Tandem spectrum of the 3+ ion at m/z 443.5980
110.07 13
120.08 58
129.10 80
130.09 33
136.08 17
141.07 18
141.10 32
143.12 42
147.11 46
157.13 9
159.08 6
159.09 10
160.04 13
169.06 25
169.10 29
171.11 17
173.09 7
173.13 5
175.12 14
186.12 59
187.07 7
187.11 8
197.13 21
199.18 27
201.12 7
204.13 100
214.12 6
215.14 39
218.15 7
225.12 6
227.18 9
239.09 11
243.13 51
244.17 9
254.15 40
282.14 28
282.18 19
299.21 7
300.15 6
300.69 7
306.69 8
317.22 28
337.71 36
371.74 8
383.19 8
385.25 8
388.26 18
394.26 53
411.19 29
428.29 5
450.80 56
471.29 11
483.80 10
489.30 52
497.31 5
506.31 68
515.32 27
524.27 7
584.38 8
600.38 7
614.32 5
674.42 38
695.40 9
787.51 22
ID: EGLELLK[+57.0215]TAIGK - probable
Molecular formula: C59H105N15O19
Precursor error: +0.8 ppm
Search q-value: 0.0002
From protein: Alpha-enolase (ENO1, P06733)
Position in protein: 222-233
Taxon: Homo sapiens
Annotation: y1-H2O = 129.10, y1-NH3 = 130.09, GL-CO internal = 143.12, y1 = 147.11, a2 = 159.08, b2-H2O = 169.06, GL internal = 171.11, TA internal = 173.09, y2-H2O = 186.12, b2 = 187.07, y2-NH3 = 187.11, LL-CO internal = 199.18, y2 = 204.13, LE-CO internal = 215.14, LE-H2O internal = 225.12, LL internal = 227.18, LE internal = 243.13, b3-H2O = 282.14, y3-H2O = 299.21, b3 = 300.15, y3 = 317.22, y6 2+ = 337.71, y7-H2O 2+ = 385.25, y4 = 388.26, y7 2+ = 394.26, b4-H2O = 411.19, y8 2+ = 450.80, y5-H2O = 471.29, y5 = 489.30, y9-H2O 2+ = 506.31, y9 2+ = 515.32, b5-H2O = 524.27, y6 = 674.42, y7 = 787.51

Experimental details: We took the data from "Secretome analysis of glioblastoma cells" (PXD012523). Source organism: Homo sapiens. Sample conditions: strain: LN308 glioblastoma cell line; material: conditioned medium (secretome); medium: serum-free DMEM; extract: ethanol-precipitated proteins, tryptic digest. The digesting enzyme was trypsin. Acquired on Q Exactive with HCD.